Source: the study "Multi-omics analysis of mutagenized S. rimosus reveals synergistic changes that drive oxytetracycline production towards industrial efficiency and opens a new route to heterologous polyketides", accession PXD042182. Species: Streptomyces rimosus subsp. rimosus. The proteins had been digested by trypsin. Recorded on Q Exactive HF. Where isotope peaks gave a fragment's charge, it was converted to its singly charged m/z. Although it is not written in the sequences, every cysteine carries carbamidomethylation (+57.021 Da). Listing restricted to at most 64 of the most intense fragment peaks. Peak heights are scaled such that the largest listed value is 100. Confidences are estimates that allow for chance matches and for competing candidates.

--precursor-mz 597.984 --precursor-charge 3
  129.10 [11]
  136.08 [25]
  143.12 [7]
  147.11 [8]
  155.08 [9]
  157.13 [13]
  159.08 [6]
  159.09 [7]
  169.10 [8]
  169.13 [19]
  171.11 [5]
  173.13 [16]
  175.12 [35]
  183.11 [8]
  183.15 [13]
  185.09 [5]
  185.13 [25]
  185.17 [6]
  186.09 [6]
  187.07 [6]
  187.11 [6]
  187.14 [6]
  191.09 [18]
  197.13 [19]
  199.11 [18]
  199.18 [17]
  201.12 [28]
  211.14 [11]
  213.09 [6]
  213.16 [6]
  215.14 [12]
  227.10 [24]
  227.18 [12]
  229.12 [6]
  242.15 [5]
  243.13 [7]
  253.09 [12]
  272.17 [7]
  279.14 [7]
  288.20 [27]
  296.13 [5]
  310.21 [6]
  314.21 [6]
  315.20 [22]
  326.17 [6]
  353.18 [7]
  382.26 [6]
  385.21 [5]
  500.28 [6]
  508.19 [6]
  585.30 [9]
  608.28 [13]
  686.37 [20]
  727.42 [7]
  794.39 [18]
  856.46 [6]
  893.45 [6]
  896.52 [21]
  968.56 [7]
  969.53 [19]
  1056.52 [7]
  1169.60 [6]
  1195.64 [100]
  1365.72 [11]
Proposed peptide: VSIQAGFPVVSVSQSMR
P(correct): 90%
Modifications: none
Monoisotopic mass: 1790.9349 Da
Share of listed intensity explained: 10%
Backbone bonds with an ion: 5 of 16
From protein: DNA integrity scanning protein DisA (disA, A0ABY3Z5Z6)
Location: 104-120
Organism: Streptomyces rimosus
Measured neutral mass: 1790.930 Da
Peaks accounted for: 175.12 = y1; 794.39 = y7; 608.28 = y5; 169.10 = b2-H2O; 187.11 = b2; 893.45 = y8